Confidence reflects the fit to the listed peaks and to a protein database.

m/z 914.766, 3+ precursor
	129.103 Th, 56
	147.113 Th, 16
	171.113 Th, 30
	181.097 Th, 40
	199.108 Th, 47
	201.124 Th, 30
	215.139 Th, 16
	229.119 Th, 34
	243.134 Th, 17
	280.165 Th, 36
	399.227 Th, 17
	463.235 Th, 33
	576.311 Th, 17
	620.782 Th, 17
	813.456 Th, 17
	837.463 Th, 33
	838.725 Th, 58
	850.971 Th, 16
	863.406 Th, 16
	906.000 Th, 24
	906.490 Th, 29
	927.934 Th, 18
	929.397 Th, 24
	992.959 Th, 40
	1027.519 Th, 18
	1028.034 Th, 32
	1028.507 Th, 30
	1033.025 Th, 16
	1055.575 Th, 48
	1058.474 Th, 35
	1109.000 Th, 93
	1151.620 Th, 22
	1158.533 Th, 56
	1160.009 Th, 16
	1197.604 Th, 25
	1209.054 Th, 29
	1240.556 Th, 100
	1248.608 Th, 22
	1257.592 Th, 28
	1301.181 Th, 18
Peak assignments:
147.113,y1 +K
463.235,y5
929.397,y9
1240.556,y12 +PDV
620.782,y12 2+
863.406,y16 2+
992.959,y18 2+ +MQ
1058.474,y19 2+ +M
1109.000,y20 2+ +T
1158.533,y21 2+ +V
1209.054,y22 2+ +T
1257.592,y23 2+ +P
838.725,y23 3+
229.119,b2 +ID
129.103,y1-H2O
201.124,a2
171.113,int(PT-CO)
181.097,int(PT-H2O)
199.108,int(PT)
399.227,int(PTVT)
Interpretation: IDPTVTMMQVEEKPDVTYSDVGGCK
Probability correct: 90%
Alternative assignments: nothing close
Modifications: none
Molecular formula: C116H188N28O42S3
Calculated monoisotopic mass: 2741.2598 Da
Matched intensity: 63%
Protein match: 26S proteasome regulatory subunit 7 (Psmc2, P46471)
Residues: 157-181
Organism: Mus musculus
Stretches of unproven order: I1-D2, M8-Q9, V10-K13, P14-V16, T17-D20, V21-C24

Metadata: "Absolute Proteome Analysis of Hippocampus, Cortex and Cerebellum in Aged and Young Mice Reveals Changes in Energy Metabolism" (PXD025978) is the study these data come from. The sample derives from Mus musculus. The sample: strain: C57BL/10J; extract: SDS lysate, MED FASP LysC and trypsin digest. The peptides come from proteins digested with trypsin. Precursors were fragmented using HCD; instrument: Q Exactive HF.